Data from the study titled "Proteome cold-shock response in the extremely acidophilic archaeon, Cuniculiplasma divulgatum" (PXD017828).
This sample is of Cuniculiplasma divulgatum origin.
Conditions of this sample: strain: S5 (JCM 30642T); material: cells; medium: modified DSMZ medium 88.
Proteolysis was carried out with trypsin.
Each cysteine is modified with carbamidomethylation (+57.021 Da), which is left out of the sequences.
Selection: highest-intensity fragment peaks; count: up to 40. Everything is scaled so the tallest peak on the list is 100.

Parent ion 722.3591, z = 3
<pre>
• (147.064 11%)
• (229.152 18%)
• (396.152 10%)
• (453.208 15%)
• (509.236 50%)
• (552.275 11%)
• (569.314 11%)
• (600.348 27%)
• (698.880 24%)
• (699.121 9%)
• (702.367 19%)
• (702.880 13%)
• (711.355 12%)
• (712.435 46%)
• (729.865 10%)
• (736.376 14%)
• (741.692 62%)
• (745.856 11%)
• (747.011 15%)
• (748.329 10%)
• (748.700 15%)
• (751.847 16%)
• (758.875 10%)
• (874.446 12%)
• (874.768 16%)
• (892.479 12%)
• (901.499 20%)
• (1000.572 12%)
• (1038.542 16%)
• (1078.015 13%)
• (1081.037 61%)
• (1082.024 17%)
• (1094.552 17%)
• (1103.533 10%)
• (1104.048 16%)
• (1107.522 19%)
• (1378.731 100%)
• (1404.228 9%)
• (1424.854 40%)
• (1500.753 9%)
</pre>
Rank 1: ELLMAGIEEDTASFNGIGAAR
Certainty: 60%
Measured neutral mass: 2164.055 Da
What each peak is: 874.446 -> y9-H2O; 892.479 -> y9